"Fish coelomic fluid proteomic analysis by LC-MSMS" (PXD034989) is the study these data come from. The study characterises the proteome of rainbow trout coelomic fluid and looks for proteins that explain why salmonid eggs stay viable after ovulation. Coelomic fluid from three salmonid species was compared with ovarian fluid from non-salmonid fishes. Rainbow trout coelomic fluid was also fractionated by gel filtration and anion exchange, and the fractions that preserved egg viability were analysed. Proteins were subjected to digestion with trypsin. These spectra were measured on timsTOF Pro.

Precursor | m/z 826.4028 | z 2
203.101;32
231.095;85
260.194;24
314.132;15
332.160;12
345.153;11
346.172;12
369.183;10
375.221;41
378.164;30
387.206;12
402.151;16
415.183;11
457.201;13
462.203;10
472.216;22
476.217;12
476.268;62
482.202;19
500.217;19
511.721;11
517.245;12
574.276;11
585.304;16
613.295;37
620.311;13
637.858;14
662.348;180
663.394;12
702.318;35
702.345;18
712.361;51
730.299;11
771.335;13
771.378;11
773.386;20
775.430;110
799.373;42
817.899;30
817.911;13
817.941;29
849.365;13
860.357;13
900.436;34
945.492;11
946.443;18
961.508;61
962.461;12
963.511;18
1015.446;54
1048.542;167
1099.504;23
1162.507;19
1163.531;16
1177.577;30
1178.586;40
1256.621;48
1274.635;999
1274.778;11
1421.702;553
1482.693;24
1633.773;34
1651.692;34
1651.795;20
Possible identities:
#1 TEFPESWLWTDIK [0.99]
Modified residues: none; Cleavages seen: 10 of 12; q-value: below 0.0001; Protein match: Uncharacterized protein (LOC116042790, A0A8C9WZR1); Position in protein: 753-765; Order not shown by the fragments: T1-E2, I12-K13
Peak annotations: 203.10 a2, 231.10 b2, 260.19 y2, 314.13 internal PES, 375.22 y3, 378.16 b3, 457.20 b4-H2O, 476.27 y4, 613.30 internal PESWL, 662.35 y5, 702.35 y11-H2O²⁺, 775.43 y6, 799.37 internal PESWLW, 961.51 y7, 1048.54 y8, 1177.58 y9, 1178.59 y9+i, 1256.62 y10-H2O, 1274.64 y10, 1421.70 y11, 1651.80 precursor